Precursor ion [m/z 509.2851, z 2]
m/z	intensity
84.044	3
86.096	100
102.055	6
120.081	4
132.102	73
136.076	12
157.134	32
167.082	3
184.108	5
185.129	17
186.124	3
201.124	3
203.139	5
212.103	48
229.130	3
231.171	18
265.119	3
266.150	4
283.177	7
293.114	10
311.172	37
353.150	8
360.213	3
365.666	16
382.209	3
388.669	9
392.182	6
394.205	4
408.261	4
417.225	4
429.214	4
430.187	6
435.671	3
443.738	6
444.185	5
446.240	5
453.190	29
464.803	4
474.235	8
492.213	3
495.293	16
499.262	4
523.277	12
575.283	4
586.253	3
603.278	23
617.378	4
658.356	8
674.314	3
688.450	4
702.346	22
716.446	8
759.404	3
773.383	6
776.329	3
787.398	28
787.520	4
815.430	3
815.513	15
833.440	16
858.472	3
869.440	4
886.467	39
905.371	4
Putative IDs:
1) ALPNVYEVI | confident, 99%
Modifications: none
Chemical formula: C48H76N10O14
Theoretical neutral mass: 1016.5542 Da
Share of listed intensity explained: 73%
Species: Homo sapiens
Residues whose order the peaks leave open: A1-L2, P3-V5
Peaks accounted for: 84.044 immonium E-18; 86.096 immonium L/I; 102.055 immonium E; 132.102 y1; 136.076 immonium Y; 157.134 a2; 184.108 internal-PN-28; 185.129 b2; 212.103 internal-PN; 231.171 y2; 265.119 internal-YE-28; 293.114 internal-YE; 311.172 internal-PNV; 360.213 y3; 392.182 internal-VYE; 474.235 internal-PNVY; 495.293 b5; 523.277 y4; 603.278 internal-PNVYE; 658.356 b6; 702.346 internal-PNVYEV; 759.404 a7; 787.398 b7; 815.430 y7-18; 833.440 y7; 858.472 a8; 869.440 b8-17; 886.467 b8

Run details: Species sampled: Homo sapiens. Sample conditions: run type: fraction series; strain: SK-N-MC expressing HLA-A*02:01; material: cells; health: Ewing sarcoma; treatment: interferon gamma; dose: 100 IU/mL; time: 24 h; extract: HLA class I peptides (bb7.2 immunoprecipitation); fraction: 8. The samples were not digested with a protease. Acquisition: HCD on Orbitrap Fusion.